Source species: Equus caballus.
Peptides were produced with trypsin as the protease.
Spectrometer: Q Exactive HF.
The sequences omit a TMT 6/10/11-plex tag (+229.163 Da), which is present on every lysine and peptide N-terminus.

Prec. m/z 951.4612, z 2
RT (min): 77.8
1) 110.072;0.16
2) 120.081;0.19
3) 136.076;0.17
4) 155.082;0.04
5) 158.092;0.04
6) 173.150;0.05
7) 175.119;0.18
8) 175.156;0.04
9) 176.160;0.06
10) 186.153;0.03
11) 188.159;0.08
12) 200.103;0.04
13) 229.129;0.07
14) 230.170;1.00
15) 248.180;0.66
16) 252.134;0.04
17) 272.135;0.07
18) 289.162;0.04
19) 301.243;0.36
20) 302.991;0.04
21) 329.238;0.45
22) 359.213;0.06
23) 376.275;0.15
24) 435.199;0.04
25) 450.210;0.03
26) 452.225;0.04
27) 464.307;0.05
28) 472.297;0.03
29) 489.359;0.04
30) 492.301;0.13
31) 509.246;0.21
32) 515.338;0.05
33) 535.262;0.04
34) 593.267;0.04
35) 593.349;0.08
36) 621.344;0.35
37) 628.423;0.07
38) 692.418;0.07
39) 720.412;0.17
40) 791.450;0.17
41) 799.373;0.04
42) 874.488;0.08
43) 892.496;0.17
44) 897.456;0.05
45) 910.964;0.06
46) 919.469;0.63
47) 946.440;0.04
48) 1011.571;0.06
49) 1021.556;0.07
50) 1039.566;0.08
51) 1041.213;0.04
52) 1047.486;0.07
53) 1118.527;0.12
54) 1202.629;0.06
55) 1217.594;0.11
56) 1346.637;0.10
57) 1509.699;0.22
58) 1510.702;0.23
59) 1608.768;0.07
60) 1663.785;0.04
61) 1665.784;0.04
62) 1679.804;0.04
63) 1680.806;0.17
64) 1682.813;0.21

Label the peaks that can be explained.
cleaved tag = 230.170; precursor-CH4SO++ = 919.469; b1+ = 329.238; a1+ = 301.243; b3+ = 621.344; y12-CH4SO+ iso1 = 1510.702; y12-CH4SO+ = 1509.699; imm F = 120.081; y1+ = 175.119; b5+ = 791.450; b4+ = 720.412; imm Y = 136.076; b6+ = 892.496; b2+ = 492.301; y9-CH4SO+ = 1118.527; y10-CH4SO+ = 1217.594; y11-CH4SO+ = 1346.637; a3+ = 593.349; b7+ = 1039.566; b6-H2O+ = 874.488; y2-NH3+ = 272.135; a4+ = 692.418; y8-CH4SO+ = 1047.486; b7-H2O+ = 1021.556; a7+ = 1011.571; b8+ = 1202.629; a2+ = 464.307; y1-NH3+ = 158.092; y4-CH4SO+ = 535.262; y3+ = 452.225; y6-CH4SO+ = 799.373; y3-NH3+ = 435.199; y7-CH4SO+ = 946.440; y2+ = 289.162

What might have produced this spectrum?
{"VYEVATFYTM[Oxidation]YNR": "99%"}

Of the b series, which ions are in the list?
b1, b2, b3, b4, b5, b6, b7 and b8.

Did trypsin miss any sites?
Missed cleavages: none.